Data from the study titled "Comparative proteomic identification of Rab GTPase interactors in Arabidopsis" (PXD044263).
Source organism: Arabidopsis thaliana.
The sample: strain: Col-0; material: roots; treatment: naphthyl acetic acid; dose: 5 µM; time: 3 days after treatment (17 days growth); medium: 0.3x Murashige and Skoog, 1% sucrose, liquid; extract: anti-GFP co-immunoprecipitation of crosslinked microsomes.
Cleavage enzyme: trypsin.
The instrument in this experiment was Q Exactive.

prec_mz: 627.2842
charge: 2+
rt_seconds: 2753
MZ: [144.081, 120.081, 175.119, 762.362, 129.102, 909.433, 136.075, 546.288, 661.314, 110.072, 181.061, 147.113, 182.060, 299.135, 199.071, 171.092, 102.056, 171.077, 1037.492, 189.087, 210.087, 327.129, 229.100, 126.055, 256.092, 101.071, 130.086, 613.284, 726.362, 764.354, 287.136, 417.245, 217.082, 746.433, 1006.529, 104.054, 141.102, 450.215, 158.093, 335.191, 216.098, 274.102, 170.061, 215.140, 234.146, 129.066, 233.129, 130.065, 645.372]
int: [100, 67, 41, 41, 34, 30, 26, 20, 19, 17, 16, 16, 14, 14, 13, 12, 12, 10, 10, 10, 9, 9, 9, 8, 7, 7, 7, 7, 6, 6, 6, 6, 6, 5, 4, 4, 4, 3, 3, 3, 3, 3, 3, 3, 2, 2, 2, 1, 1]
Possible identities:
  ESGAFTDELER (confidence 99%)
Modified residues: none
Error: -2.6 ppm
Share of listed intensity explained: 48%
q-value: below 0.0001
Precursor neutral mass: 1252.554 Da
Residues whose order the peaks leave open: E1-S2, L9-E10
Ion assignments: 101.07 is internal GA-CO, 102.06 is a1, 120.08 is imm F, 129.07 is internal GA, 158.09 is y1-NH3, 175.12 is y1, 189.09 is a2, 199.07 is b2-H2O, 216.10 is internal SGA, 217.08 is b2, 256.09 is b3-H2O, 274.10 is b3, 287.14 is y2-NH3, 327.13 is b4-H2O, 417.25 is y3, 546.29 is y4, 661.31 is y5, 762.36 is y6, 909.43 is y7, 1037.49 is y9